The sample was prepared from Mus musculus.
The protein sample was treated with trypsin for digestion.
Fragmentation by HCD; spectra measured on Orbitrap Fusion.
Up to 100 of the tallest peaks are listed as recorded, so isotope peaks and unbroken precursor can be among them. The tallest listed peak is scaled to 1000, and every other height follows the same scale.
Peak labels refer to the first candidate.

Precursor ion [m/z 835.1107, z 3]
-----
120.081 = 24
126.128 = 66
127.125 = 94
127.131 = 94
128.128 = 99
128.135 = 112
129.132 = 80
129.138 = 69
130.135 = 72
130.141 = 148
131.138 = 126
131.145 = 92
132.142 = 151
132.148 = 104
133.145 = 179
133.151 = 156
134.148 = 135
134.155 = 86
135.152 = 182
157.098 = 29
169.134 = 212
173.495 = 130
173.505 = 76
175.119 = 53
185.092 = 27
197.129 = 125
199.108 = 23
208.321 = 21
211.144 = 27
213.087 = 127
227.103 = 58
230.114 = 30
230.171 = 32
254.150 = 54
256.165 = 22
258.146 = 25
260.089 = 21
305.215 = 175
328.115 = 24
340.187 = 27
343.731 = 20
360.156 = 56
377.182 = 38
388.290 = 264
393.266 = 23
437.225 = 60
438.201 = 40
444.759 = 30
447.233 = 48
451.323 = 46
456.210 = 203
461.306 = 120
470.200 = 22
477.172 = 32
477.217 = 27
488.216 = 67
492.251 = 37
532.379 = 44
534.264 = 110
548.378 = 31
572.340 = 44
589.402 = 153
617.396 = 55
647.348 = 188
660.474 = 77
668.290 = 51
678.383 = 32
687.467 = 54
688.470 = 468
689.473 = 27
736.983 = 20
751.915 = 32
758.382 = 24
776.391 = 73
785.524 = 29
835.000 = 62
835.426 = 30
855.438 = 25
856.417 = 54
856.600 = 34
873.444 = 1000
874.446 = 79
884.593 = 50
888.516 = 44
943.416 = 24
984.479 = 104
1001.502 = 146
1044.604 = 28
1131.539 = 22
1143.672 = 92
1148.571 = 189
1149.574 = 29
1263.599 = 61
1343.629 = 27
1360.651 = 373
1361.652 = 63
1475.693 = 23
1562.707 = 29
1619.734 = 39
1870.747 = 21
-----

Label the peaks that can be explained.
873.444 y9 | 688.470 b4 | 1360.651 y13 | 169.134 internal PV-CO | 456.210 internal PVGSD | 1148.571 y11 | 647.348 y7 | 135.152 reporter | 133.145 reporter | 305.215 whole tag | 133.151 reporter | 589.402 internal GVK[TMTpro] | 132.142 reporter | 130.141 reporter | 1001.502 y10 | 134.148 reporter | 213.087 internal DP | 131.138 reporter | 197.129 internal PV | 128.135 reporter | 534.264 y6 | 132.148 reporter | 984.479 y10-NH3 | 128.128 reporter | 127.125 reporter | 127.131 reporter | 131.145 reporter | 1143.672 b9 | 134.155 reporter | 129.132 reporter | 874.446 y9 M+1 | 660.474 a4 | 776.391 y8 | 130.135 reporter | 129.138 reporter | 488.216 internal PDFQ | 126.128 reporter | 1361.652 y13 M+1 | 1263.599 y12 | 437.225 y9^2 | 227.103 internal PE | 360.156 internal PDF | 856.417 y9-NH3 | 254.150 internal PVG | 175.119 y1 | 884.593 b6 | 447.233 y5 | 532.379 internal VK[TMTpro] | 572.340 b9^2 | 1619.734 y16 | 492.251 y10-H2O^2 | 856.600 a6 | 678.383 b11^2 | 751.915 b12^2 | 785.524 b5 | 157.098 b2 | 1149.574 y11 M+1 | 1562.707 y15 | 689.473 b4 M+1 | 1343.629 y13-NH3 | 185.092 internal DP-CO | 340.187 internal PEL | 855.438 y9-H2O | 258.146 internal LSG | 758.382 y8-H2O | 328.115 internal DPD | 120.081 F immonium | 199.108 internal PE-CO | 393.266 b5^2 | 256.165 b3 | 1131.539 y11-NH3 | 260.089 internal GSD

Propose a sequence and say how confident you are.
VGVK[TMTpro]PVGSDPDFQPELSGAGSR (high, 99%)

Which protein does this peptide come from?
Thioredoxin-like protein 1 (Txnl1, Q8CDN6), residues 2 to 23.

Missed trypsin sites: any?
Missed sites: 0.

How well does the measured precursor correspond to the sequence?
The computed m/z is 835.1086; the error is therefore +2.5 ppm.

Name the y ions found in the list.
y1, y5, y6, y7, y8, y9, y10, y11, y12, y13, y15 and y16.